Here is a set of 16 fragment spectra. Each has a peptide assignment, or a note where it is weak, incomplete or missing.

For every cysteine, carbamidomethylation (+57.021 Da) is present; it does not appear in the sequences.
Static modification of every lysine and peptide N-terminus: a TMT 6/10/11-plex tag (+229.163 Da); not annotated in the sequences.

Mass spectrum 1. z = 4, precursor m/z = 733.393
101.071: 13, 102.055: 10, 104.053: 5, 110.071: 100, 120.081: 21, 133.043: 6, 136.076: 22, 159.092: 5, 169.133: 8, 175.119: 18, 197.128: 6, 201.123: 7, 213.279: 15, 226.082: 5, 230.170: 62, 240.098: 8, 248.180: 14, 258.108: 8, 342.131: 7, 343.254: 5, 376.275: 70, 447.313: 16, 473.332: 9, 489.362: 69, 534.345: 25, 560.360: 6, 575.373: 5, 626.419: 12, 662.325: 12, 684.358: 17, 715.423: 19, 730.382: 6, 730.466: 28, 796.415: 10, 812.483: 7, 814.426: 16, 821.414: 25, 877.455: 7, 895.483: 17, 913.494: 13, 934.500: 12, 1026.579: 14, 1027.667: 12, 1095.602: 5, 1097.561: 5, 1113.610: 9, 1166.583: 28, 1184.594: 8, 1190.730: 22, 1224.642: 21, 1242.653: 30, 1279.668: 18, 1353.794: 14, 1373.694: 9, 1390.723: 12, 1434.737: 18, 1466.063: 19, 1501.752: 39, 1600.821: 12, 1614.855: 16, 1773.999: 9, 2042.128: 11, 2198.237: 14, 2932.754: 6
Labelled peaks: 101.071: Imm-Q, 102.055: Imm-E, 104.053: Imm-M, 110.071: Imm-H, 169.133: PV-CO internal, 197.128: PV internal, 201.123: LS internal, 230.170: cleaved tag, 240.098: EQ-H2O internal, 258.108: EQ internal, 376.275: y1, 447.313: y2, 534.345: y3, 730.466: y5, 796.415: b6-H2O, 814.426: b6, 895.483: b7-H2O, 913.494: b7, 1026.579: b8, 1095.602: b9-H2O, 1113.610: b9, 1224.642: b10-H2O, 1242.653: b10, 1373.694: b11, 1501.752: b12, 1600.821: b13
Interpretation: SSVSHSVLSEMQVIEQETPVSAK
Certainty: 99%

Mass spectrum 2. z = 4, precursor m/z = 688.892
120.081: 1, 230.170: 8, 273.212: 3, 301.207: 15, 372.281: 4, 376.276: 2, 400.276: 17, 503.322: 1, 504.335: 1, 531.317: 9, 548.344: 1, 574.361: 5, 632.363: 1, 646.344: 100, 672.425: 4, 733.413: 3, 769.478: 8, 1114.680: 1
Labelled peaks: 120.081: Imm-F, 230.170: cleaved tag, 376.276: y1, 504.335: y3, 632.363: b4, 672.425: y5, 733.413: b5, 769.478: y6
Interpretation: MTLGTPPTLPNFNALSVPPAGAK
Certainty: 90%

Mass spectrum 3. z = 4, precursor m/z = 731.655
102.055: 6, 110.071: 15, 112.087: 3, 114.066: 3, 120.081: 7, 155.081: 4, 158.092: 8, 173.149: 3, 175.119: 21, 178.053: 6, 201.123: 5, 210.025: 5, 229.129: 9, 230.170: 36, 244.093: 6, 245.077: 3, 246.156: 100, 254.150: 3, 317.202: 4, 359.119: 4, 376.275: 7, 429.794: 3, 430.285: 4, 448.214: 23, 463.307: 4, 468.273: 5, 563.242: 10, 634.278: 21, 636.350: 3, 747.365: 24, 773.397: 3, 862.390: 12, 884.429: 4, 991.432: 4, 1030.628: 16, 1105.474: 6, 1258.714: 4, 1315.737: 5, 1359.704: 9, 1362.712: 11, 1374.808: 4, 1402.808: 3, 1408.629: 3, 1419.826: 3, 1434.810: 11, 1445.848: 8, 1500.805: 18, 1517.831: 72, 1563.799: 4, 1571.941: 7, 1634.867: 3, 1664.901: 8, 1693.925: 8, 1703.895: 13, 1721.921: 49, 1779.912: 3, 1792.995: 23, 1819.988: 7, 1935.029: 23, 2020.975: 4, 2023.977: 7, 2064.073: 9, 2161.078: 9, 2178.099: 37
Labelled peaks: 102.055: Imm-E, 110.071: Imm-H, 230.170: cleaved tag, 376.275: y1, 747.365: b5, 884.429: b6, 1571.941: y10
Interpretation: ETGTEHSPGVQPADVKEVVEK
Certainty: 90%

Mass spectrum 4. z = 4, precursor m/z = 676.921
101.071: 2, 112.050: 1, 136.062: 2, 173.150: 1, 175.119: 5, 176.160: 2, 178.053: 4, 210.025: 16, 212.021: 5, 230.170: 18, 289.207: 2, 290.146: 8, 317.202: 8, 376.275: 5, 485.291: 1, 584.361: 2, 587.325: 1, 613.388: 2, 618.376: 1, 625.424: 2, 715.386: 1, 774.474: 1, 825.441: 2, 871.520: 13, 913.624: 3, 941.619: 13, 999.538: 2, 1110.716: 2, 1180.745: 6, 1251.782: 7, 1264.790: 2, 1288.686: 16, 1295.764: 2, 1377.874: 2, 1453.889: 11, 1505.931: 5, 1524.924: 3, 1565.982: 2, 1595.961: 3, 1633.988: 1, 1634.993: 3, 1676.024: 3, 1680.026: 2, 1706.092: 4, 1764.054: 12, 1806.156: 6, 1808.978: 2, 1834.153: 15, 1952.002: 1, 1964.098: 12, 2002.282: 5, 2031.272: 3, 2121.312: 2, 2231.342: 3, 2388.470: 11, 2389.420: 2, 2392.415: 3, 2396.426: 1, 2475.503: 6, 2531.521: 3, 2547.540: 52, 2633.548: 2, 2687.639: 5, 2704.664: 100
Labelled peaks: 101.071: Imm-Q, 230.170: cleaved tag, 289.207: a1, 317.202: b1, 376.275: y1, 485.291: b3, 584.361: b4, 618.376: y4, 625.424: PAVK internal, 774.474: y6, 871.520: y7, 913.624: a5, 941.619: b5, 1180.745: b8, 1251.782: b9, 1453.889: y10, 1524.924: y11, 1595.961: y12, 1706.092: b11, 1764.054: y14, 1806.156: a12, 1834.153: b12, 2121.312: y15, 2388.470: y18, 2704.664: prec
Interpretation: SPAVKPAAAPKQPVGGGQK
Certainty: 99%

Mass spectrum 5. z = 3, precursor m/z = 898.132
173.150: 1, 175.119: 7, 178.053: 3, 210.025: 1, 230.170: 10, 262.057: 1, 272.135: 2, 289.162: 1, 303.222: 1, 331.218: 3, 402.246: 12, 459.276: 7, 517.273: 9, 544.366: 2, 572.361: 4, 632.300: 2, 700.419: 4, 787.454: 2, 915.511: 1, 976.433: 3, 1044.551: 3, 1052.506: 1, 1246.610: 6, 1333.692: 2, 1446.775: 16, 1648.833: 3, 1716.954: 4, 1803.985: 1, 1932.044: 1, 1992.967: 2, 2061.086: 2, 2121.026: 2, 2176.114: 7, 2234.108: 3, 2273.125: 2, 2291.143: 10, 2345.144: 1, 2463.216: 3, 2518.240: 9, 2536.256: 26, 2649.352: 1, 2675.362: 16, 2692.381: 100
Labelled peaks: 175.119: y1, 230.170: cleaved tag, 272.135: y2-NH3, 289.162: y2, 303.222: a1, 331.218: b1, 402.246: y3, 459.276: b2, 517.273: y4, 544.366: a3, 572.361: b3, 632.300: y5, 700.419: b4, 787.454: b5, 915.511: b6, 976.433: y8, 1044.551: b7, 1052.506: y16-NH3 2+, 1246.610: b9, 1333.692: y9, 1446.775: y10, 1648.833: y12, 1716.954: b11, 1803.985: b12, 1932.044: b13, 1992.967: y15, 2061.086: b14, 2121.026: y16, 2176.114: b15, 2234.108: y17, 2273.125: b16-H2O, 2291.143: b16, 2345.144: y18-NH3, 2692.381: prec
Interpretation: TQIQSQESDLKSQEDDLNR
Certainty: 99%

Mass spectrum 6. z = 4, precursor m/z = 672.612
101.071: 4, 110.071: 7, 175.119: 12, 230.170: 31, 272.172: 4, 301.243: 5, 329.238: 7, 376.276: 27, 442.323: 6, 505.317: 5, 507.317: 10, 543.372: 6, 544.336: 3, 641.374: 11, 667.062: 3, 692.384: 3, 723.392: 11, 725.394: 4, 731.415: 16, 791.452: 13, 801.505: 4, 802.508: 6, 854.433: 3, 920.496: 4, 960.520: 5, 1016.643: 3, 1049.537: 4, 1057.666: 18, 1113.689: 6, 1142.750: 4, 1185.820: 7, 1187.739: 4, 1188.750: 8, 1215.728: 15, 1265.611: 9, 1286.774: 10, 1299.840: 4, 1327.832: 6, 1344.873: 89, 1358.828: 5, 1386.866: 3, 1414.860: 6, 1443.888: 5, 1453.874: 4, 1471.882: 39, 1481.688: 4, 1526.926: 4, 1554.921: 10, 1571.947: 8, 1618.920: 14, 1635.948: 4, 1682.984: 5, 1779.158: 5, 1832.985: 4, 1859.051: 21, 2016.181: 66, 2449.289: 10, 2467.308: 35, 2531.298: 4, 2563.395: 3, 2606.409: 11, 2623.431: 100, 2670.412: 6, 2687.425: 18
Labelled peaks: 101.071: Imm-Q, 230.170: cleaved tag, 376.276: y1, 507.317: y2, 723.392: y4, 854.433: y5, 1299.840: a8, 1327.832: b8, 1386.866: a9, 1414.860: b9, 1443.888: a10, 1453.874: b10-H2O, 1471.882: b10, 1554.921: b11-CH4SO, 1618.920: b11, 1682.984: b12-CH4SO, 2687.425: prec
Interpretation: KGRPMVISSGM[+15.9949]QSMDTMK
Certainty: 80%
Next best: KGRPMVISSGMQSM[+15.9949]DTMK (prob. 5%)

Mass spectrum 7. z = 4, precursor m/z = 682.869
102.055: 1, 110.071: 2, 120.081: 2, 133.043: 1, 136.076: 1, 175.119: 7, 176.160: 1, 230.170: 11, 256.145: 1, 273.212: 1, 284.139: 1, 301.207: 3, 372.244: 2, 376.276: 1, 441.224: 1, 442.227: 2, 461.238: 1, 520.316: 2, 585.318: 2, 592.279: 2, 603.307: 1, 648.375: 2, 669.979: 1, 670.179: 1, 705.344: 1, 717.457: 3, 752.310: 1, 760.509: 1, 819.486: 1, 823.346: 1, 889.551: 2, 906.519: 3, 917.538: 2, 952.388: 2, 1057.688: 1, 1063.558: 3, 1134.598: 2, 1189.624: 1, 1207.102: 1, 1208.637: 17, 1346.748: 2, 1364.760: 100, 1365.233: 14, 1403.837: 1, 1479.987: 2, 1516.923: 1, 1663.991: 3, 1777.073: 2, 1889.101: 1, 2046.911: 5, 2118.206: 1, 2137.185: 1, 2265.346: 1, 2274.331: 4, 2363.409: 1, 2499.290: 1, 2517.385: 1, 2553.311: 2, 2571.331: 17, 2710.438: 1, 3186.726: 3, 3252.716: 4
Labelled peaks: 102.055: Imm-E, 120.081: Imm-F, 133.043: Imm-C(cam), 175.119: y1, 230.170: cleaved tag, 461.238: b2, 592.279: b3, 717.457: y4, 752.310: b4, 823.346: b5, 917.538: y6, 952.388: b6, 1403.837: y8, 1516.923: y9, 1663.991: y10, 1777.073: y11, 1889.101: y12-NH3, 2137.185: y14
Interpretation: CAMCAELFLKEAENAKR
Certainty: 90%

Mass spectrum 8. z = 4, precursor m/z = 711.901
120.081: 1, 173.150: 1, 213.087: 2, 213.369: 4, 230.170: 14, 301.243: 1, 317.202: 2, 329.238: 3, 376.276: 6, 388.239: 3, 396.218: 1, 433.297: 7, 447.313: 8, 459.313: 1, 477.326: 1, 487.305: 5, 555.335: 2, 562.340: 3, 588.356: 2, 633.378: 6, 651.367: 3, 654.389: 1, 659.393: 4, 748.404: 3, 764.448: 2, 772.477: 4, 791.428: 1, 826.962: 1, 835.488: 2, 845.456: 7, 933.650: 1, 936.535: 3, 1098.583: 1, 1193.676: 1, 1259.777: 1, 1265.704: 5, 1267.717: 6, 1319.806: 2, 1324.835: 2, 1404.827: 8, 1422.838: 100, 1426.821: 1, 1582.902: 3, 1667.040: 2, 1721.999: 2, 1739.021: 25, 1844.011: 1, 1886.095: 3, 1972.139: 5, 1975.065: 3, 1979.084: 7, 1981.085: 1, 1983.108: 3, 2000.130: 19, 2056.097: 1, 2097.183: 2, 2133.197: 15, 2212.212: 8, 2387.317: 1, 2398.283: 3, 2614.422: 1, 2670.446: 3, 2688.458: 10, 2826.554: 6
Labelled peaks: 120.081: Imm-F, 230.170: cleaved tag, 301.243: a1, 329.238: b1, 376.276: y1, 447.313: y2, 562.340: y3, 633.378: y4, 748.404: y5, 845.456: y6, 1324.835: b8-NH3, 1721.999: b12-NH3, 1739.021: b12, 1886.095: b13, 1972.139: a14, 1983.108: b14-NH3, 2000.130: b14, 2097.183: b15, 2212.212: b16, 2387.317: y18, 2398.283: b18
Interpretation: VELKGTVRPANDFNPDADAK
Certainty: 99%

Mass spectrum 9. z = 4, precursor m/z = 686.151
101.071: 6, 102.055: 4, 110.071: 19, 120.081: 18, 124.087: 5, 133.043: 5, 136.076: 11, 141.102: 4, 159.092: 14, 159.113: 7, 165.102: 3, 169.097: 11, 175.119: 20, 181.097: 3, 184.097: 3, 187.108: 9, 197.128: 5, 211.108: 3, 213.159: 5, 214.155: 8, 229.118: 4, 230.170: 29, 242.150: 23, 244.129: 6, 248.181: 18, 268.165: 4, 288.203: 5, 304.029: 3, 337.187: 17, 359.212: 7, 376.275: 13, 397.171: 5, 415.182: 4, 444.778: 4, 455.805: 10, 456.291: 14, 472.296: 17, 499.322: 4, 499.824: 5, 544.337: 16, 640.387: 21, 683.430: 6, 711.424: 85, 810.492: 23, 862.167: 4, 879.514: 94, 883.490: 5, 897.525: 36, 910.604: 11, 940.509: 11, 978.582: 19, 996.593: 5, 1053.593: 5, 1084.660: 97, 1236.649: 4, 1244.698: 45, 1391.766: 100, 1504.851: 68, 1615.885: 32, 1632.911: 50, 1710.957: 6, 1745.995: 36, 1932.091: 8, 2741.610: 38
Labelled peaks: 101.071: Imm-Q, 102.055: Imm-E, 120.081: Imm-F, 133.043: Imm-C(cam), 141.102: AP-CO internal, 159.113: VS-CO internal, 169.097: AP internal, 175.119: y1, 187.108: VS internal, 213.159: VL internal, 214.155: LQ-CO internal, 230.170: cleaved tag, 242.150: LQ internal, 268.165: PAV internal, 288.203: y2, 359.212: b1, 455.805: y6 2+, 456.291: y4, 472.296: b2, 499.322: y7 2+, 499.824: y7 2+ iso1, 640.387: b4, 683.430: a5, 711.424: b5, 810.492: b6, 879.514: b7-H2O, 897.525: b7, 910.604: y6, 978.582: b8-H2O, 996.593: b8, 1084.660: y8, 1244.698: y9, 1391.766: y10, 1504.851: y11, 1615.885: y12-NH3, 1632.911: y12, 1745.995: y13, 1932.091: y15
Interpretation: ELAPAVSVLQLFCSSPKPALR
Certainty: 99%

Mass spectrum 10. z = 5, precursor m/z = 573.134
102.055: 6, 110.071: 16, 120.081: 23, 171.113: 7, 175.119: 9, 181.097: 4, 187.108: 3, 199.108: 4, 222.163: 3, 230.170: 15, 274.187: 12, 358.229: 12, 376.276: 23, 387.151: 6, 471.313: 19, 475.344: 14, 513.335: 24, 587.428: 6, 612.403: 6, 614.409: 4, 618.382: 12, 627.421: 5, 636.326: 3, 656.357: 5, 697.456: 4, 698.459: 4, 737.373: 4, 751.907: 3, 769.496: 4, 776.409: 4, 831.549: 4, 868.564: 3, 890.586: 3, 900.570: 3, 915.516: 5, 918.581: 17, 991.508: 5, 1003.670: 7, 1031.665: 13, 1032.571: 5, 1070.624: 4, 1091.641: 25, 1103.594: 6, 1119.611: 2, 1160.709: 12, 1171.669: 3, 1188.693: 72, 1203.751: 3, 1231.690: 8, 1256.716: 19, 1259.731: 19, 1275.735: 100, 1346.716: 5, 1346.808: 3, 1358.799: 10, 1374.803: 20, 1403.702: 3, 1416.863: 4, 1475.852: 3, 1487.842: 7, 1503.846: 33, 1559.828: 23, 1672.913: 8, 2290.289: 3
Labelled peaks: 102.055: Imm-E, 120.081: Imm-F, 171.113: VA internal, 175.119: y1, 230.170: cleaved tag, 274.187: y2, 587.428: b1, 831.549: b3, 890.586: a4, 900.570: b4-H2O, 915.516: PPKAYE internal, 918.581: b4, 1003.670: a5, 1031.665: b5, 1091.641: y7, 1160.709: b6, 1171.669: y8-NH3, 1188.693: y8, 1259.731: y9, 1275.735: b7, 1346.808: a8, 1358.799: y10, 1374.803: b8, 1475.852: a9, 1487.842: y11, 1503.846: b9
Interpretation: KPFSIEDVEVAPPKAYEVR
Certainty: 99%

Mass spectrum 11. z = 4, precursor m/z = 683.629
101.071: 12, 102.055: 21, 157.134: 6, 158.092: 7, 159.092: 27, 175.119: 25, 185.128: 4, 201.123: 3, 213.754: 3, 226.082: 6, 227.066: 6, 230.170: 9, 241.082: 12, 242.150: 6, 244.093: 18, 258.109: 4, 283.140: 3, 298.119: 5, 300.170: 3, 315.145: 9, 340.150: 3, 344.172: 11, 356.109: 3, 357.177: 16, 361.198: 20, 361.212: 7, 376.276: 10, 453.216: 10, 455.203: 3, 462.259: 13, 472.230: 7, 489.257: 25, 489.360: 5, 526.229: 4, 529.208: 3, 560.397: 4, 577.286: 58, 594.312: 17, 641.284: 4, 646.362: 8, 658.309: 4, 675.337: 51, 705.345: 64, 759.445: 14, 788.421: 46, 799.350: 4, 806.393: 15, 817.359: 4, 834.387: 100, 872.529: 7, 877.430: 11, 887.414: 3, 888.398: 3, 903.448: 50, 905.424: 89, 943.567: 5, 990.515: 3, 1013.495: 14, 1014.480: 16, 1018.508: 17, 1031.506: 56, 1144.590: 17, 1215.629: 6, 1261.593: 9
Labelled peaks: 102.055: Imm-E, 230.170: cleaved tag, 376.276: y1, 489.360: y2, 560.397: y3, 646.362: b4, 759.445: b5, 872.529: b6, 943.567: b7
Interpretation: ESSLILAVTPANMDLANSDALK
Certainty: 90%

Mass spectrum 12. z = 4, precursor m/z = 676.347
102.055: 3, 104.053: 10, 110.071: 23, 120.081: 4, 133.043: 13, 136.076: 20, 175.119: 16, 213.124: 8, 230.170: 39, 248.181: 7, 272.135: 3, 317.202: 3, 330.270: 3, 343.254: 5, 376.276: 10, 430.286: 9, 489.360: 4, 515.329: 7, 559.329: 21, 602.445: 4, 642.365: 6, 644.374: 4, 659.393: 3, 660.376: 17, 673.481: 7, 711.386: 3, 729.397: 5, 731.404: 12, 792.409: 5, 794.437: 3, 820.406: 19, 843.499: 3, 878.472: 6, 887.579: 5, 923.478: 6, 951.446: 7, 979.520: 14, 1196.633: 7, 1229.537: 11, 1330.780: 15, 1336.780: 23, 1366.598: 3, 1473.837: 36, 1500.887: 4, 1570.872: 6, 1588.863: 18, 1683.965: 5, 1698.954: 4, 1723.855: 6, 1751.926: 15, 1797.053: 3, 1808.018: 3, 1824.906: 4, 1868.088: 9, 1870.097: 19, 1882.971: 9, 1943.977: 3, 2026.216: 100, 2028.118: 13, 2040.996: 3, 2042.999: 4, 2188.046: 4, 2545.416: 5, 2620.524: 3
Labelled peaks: 102.055: Imm-E, 104.053: Imm-M, 110.071: Imm-H, 120.081: Imm-F, 133.043: Imm-C(cam), 136.076: Imm-Y, 175.119: y1, 230.170: cleaved tag, 272.135: y2-NH3, 317.202: b1, 430.286: b2, 515.329: y4, 559.329: b3, 642.365: b4-H2O, 644.374: y5, 660.376: b4, 731.404: y6, 792.409: a5, 820.406: b5, 878.472: y7, 951.446: b6, 979.520: y8, 1229.537: b8, 1336.780: y9, 1366.598: b9, 1473.837: y10, 1588.863: y11, 1723.855: b10, 1751.926: y12, 1824.906: b11, 1882.971: y13, 2040.996: b13-H2O, 2042.999: y14, 2188.046: b14
Interpretation: SLETCMYDHKTFSEILNR
Certainty: 99%

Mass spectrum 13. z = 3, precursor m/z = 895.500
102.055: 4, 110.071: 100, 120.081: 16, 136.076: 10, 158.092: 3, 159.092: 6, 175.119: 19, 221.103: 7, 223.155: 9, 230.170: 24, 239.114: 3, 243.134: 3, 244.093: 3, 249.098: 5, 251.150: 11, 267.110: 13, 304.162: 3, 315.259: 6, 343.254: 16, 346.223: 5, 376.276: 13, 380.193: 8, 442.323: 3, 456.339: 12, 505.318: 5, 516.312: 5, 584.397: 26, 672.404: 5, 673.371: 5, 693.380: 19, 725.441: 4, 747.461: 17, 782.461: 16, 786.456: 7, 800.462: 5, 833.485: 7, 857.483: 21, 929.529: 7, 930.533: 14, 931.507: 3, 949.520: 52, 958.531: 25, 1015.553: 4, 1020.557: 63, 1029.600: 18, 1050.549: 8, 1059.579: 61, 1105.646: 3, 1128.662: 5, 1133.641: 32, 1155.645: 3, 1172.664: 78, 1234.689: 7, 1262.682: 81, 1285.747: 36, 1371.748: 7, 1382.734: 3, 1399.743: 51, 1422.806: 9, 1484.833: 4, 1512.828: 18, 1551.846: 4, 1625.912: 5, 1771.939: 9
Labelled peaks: 102.055: Imm-E, 110.071: Imm-H, 136.076: Imm-Y, 158.092: y1-NH3, 175.119: y1, 223.155: HL-CO internal, 230.170: cleaved tag, 239.114: EH-CO internal, 243.134: LE internal, 249.098: EH-H2O internal, 251.150: HL internal, 267.110: EH internal, 304.162: y2, 315.259: a1, 343.254: b1, 380.193: LEH internal, 456.339: b2, 516.312: y4, 584.397: b3, 672.404: y6, 747.461: b4, 800.462: y7, 857.483: y8, 931.507: b6-H2O, 949.520: b6, 958.531: y9, 1020.557: b7, 1059.579: y10, 1105.646: a8, 1133.641: b8, 1155.645: y11-NH3, 1172.664: y11, 1234.689: a9, 1262.682: b9, 1285.747: y12, 1371.748: a10, 1399.743: b10, 1422.806: y13, 1484.833: a11, 1512.828: b11, 1551.846: y14, 1625.912: b12
Interpretation: LLQYSDALEHLLTTGQGVVLER
Certainty: 99%

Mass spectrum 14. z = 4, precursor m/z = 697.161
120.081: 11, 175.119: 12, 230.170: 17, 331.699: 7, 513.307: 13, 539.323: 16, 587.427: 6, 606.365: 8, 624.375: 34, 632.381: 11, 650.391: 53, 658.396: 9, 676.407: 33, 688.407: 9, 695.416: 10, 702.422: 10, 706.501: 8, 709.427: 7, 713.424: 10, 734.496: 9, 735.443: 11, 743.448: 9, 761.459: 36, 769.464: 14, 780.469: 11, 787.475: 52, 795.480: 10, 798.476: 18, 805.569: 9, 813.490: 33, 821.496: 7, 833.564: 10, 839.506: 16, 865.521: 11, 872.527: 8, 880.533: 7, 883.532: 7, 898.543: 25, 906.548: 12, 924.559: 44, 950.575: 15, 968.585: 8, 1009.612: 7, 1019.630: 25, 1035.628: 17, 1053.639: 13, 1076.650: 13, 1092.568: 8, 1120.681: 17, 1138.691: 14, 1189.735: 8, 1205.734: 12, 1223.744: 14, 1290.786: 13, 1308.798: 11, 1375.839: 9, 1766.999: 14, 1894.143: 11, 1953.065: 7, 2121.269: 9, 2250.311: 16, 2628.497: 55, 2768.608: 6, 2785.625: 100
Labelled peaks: 120.081: Imm-F, 175.119: y1, 230.170: cleaved tag, 587.427: b1, 706.501: a2, 734.496: b2, 805.569: a3, 833.564: b3, 1019.630: b5, 1076.650: b6, 1092.568: y9, 1189.735: b7, 1766.999: y13, 1894.143: b11, 1953.065: y15, 2121.269: b13, 2250.311: b14, 2785.625: prec
Interpretation: KFVADGIFKAELNEFLTR
Certainty: 99%

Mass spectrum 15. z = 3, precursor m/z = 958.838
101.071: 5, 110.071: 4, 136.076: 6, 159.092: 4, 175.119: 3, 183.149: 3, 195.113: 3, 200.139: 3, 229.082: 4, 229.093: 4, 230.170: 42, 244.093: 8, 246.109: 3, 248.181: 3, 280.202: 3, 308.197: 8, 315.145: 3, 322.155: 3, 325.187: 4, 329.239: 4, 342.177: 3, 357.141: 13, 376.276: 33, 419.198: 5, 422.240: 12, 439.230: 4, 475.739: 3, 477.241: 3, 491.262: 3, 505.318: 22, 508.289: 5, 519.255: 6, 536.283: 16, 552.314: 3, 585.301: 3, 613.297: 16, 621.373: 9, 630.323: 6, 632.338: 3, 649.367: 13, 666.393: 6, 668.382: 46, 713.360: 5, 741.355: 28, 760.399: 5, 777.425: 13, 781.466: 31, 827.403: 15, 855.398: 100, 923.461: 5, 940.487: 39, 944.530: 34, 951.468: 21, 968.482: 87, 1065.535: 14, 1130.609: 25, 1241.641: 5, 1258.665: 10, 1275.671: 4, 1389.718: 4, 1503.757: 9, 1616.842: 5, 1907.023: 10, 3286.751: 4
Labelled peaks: 101.071: Imm-Q, 110.071: Imm-H, 136.076: Imm-Y, 159.092: Imm-W, 195.113: PP internal, 229.093: NN internal, 230.170: cleaved tag, 308.197: IPP internal, 315.145: QW internal, 325.187: NIP internal, 342.177: LNN internal, 376.276: y1, 419.198: b5-H2O 2+, 422.240: NIPP internal, 439.230: PLNN internal, 475.739: b6-H2O 2+, 505.318: y2, 536.283: PPLNN internal, 552.314: PLNNL internal, 585.301: a3, 613.297: b3, 649.367: PPLNNL internal, 668.382: y3, 713.360: a4, 741.355: b4, 781.466: y4, 827.403: a5, 855.398: b5, 940.487: a6, 944.530: y5, 968.482: b6, 1065.535: b7, 1130.609: y6, 1241.641: y7-NH3, 1258.665: y7, 1275.671: b9, 1389.718: b10, 1503.757: b11, 1616.842: b12, 1907.023: y13
Interpretation: MDHQNIPPLNNLQWYIYEK
Certainty: 99%

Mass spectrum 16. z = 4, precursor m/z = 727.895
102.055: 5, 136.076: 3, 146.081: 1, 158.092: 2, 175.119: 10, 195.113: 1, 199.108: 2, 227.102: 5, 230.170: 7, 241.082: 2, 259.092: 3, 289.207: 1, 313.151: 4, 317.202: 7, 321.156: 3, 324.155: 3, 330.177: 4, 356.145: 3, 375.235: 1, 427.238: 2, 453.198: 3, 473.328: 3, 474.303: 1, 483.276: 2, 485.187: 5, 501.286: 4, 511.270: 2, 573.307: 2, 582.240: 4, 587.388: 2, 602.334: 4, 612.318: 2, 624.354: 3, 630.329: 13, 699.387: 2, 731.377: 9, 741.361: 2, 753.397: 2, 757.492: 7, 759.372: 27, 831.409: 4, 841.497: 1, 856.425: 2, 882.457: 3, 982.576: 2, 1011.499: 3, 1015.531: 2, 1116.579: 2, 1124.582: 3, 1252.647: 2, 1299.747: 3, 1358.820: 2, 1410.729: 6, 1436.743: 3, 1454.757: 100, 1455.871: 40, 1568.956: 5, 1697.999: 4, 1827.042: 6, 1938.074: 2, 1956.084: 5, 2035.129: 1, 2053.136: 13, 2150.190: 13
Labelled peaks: 102.055: Imm-E, 158.092: y1-NH3, 175.119: y1, 195.113: PP internal, 199.108: EP-CO internal, 227.102: EP internal, 230.170: cleaved tag, 241.082: EE-H2O internal, 259.092: EE internal, 289.207: a1, 317.202: b1, 324.155: EPP internal, 356.145: EEP internal, 375.235: y3, 453.198: EEPP internal, 474.303: y4, 483.276: b3-H2O, 485.187: PEEE internal, 501.286: b3, 582.240: PPEEE internal, 587.388: y5, 602.334: a4, 612.318: b4-H2O, 630.329: b4, 699.387: PKED internal, 731.377: a5, 741.361: b5-H2O, 757.492: y7, 759.372: b5, 856.425: b6, 1358.820: y10, 1455.871: y11, 1568.956: y12, 1697.999: y13, 1827.042: y14, 1938.074: y15-H2O, 1956.084: y15, 2035.129: y16-H2O, 2053.136: y16, 2150.190: y17
Interpretation: SPSEEPPEEEIPKEDGILVLSR
Certainty: 99%

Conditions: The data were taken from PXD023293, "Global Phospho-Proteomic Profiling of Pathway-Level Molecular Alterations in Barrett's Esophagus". The sample was sourced from Homo sapiens. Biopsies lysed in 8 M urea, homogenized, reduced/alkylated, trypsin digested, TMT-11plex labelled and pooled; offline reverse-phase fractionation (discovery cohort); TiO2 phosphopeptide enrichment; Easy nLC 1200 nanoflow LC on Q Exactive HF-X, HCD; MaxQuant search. The digestion used trypsin. Instrument for these spectra: Q Exactive HF-X. Fragment peaks have been charge-reduced to 1+ wherever their charge could be determined.